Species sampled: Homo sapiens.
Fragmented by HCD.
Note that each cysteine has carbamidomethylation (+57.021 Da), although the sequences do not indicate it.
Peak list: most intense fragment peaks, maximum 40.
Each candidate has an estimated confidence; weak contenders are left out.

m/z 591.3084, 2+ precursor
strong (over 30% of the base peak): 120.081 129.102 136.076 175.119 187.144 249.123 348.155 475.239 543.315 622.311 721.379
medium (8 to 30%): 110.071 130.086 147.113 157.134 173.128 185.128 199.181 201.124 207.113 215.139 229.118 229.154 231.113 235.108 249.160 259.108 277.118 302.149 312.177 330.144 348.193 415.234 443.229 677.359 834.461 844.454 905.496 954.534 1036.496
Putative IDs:
  EFALVFYHR, 0.99
Modifications: none | Theoretical neutral mass: 1180.6029 Da | Backbone bonds with an ion: 7 of 8 | Protein: Outer dynein arm-docking complex subunit 4 (ODAD4, Q96NG3) | Position in protein: 98-106 | Order not shown by the fragments: E1-F2
Annotation: 175.119 = y1 +R | 312.177 = y2 +H | 475.239 = y3 +Y | 622.311 = y4 +F | 721.379 = y5 +V | 834.461 = y6 +L | 905.496 = y7 +A | 277.118 = b2 +EF | 348.155 = b3 +A | 259.108 = b2-18 | 330.144 = b3-18 | 443.229 = b4-18 | 249.123 = a2 | 157.134 = int(AL-28) | 185.128 = int(AL) | 110.071 = imm H | 120.081 = imm F | 136.076 = imm Y